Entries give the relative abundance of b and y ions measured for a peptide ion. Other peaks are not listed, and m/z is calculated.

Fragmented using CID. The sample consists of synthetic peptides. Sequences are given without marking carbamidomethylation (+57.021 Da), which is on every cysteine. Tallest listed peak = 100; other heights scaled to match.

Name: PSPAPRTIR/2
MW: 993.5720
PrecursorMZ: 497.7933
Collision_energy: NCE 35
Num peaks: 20
175.12 22 y1
185.09 7 b2
282.14 1 b3
288.20 4 y2
321.71 6 y5(2+)
353.18 3 b4
354.20 1 b7(2+)
357.22 1 y6(2+)
389.25 7 y3
405.75 100 y7(2+)
410.74 2 b8(2+)
449.27 33 y8(2+)
545.35 1 y4
606.34 4 b6
642.40 9 y5
707.38 3 b7
713.44 2 y6
810.49 11 y7
820.47 31 b8
897.53 2 y8

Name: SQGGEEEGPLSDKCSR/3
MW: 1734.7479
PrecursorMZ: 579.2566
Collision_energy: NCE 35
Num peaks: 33
175.12 1 y1
216.10 62 b2
262.15 1 y2
273.12 8 b3
275.64 3 y4(2+)
330.14 2 b4
333.16 1 y5(2+)
376.67 8 y6(2+)
422.18 4 y3
459.18 5 b5
481.74 7 y8(2+)
510.25 41 y9(2+)
550.28 23 y4
574.77 1 y10(2+)
588.23 1 b6
639.29 44 y11(2+)
665.30 3 y5
703.81 31 y12(2+)
717.27 4 b7
732.33 100 y13(2+)
737.81 1 b14(2+)
752.34 11 y6
774.29 1 b8
781.33 1 b15(2+)
824.87 1 y15(2+)
865.42 1 y7
871.34 1 b9
962.47 1 y8
984.43 1 b10
1019.49 4 y9
1071.46 1 b11
1148.54 1 y10
1186.49 1 b12

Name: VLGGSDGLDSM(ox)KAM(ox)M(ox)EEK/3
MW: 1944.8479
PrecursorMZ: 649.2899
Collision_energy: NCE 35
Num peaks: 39
203.10 1 y3(2+)
213.16 3 b2
270.18 1 b3
276.16 1 y2
327.20 1 b4
350.14 1 y5(2+)
405.20 1 y3
414.23 1 b5
523.22 1 y8(2+)
529.26 1 b6
552.23 1 y4
566.74 1 y9(2+)
586.28 1 b7
624.25 1 y10(2+)
624.30 1 b13(2+)
680.79 1 y11(2+)
699.27 1 y5
699.37 1 b8
709.30 2 y12(2+)
766.82 2 y13(2+)
770.31 1 y6
771.34 1 b15(2+)
810.33 2 y14(2+)
814.39 1 b9
835.86 7 b16(2+)
838.84 4 y15(2+)
867.35 100 y16(2+)
898.40 1 y7
900.38 1 b17(2+)
901.43 1 b10
923.90 6 y17(2+)
1045.44 1 y8
1048.46 1 b11
1132.47 1 y9
1176.56 1 b12
1247.50 1 y10
1247.59 1 b13
1394.63 1 b14
1417.60 1 y12

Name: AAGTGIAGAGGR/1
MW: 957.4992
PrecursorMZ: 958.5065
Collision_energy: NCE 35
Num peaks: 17
289.16 4 y3
301.15 2 b4
358.17 4 b5
360.20 11 y4
417.22 33 y5
471.26 51 b6
488.26 33 y6
542.29 13 b7
599.31 8 b8
601.34 20 y7
658.36 51 y8
670.35 14 b9
727.37 7 b10
759.41 30 y9
784.39 12 b11
816.43 100 y10
887.47 22 y11